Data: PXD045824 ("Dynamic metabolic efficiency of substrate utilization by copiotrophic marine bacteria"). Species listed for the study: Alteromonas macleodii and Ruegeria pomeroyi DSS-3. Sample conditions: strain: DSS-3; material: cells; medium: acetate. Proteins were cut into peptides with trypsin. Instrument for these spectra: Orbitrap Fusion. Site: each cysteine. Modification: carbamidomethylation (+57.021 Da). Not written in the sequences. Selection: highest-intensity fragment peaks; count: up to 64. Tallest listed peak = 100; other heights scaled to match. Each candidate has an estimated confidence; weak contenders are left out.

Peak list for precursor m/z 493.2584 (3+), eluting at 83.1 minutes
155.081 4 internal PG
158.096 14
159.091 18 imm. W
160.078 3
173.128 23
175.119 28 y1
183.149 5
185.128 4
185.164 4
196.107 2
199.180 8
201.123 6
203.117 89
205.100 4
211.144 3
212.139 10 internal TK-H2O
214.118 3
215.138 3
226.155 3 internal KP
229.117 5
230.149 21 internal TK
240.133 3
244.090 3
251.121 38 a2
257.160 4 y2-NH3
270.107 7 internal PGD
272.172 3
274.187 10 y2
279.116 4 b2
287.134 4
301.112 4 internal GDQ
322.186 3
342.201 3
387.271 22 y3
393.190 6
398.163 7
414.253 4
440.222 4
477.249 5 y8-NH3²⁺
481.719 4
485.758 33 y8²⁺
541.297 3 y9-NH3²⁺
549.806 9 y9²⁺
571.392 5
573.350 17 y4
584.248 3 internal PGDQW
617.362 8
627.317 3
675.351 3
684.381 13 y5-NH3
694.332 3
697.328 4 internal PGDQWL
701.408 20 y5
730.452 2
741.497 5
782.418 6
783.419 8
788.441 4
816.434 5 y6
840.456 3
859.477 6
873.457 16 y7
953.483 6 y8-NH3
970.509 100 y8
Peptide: FMTKPGDQWLVR (prob. 99%)
Calculated mass: 1476.7548 Da; Precursor mass error: -0.9 ppm; Explained intensity: 60%; Neutral mass: 1476.753 Da